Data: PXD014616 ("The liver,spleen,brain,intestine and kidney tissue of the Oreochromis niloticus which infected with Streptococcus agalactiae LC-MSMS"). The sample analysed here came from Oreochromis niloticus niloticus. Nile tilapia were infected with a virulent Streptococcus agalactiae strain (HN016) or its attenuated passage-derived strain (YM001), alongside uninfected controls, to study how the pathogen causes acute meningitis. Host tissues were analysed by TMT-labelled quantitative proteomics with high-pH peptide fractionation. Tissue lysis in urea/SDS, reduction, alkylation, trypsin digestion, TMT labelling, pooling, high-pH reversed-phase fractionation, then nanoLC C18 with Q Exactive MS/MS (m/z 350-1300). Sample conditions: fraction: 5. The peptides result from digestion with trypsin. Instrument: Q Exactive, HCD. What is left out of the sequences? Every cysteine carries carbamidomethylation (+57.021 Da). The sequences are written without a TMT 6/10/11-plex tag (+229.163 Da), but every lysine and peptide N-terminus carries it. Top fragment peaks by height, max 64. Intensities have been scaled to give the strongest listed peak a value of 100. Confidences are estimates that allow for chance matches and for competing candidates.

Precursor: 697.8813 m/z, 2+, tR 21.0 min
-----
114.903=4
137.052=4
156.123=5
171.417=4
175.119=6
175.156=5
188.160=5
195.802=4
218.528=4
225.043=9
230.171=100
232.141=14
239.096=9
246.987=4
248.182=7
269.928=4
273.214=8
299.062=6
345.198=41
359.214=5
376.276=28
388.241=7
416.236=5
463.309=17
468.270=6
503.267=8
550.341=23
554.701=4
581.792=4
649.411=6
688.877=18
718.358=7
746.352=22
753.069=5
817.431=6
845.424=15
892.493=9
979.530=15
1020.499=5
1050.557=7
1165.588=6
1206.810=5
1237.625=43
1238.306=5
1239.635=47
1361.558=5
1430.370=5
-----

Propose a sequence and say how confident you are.
* DASGGQ(+0.98)VSSK (0.95)

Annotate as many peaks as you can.
- cleaved tag, 230.171
- b1, 345.198
- y1, 376.276
- a2, 388.241
- b2, 416.236
- y2, 463.309
- b3, 503.267
- y3, 550.341
- y4, 649.411
- precursor-H2O²⁺, 688.877
- a6, 718.358
- b6, 746.352
- a7, 817.431
- b7, 845.424
- y7, 892.493
- y8, 979.530
- y9, 1050.557

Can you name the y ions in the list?
y1, y2, y3, y4, y7, y8 and y9.

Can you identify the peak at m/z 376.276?
m/z 376.276 = y1; the last residue (K), charge 1+.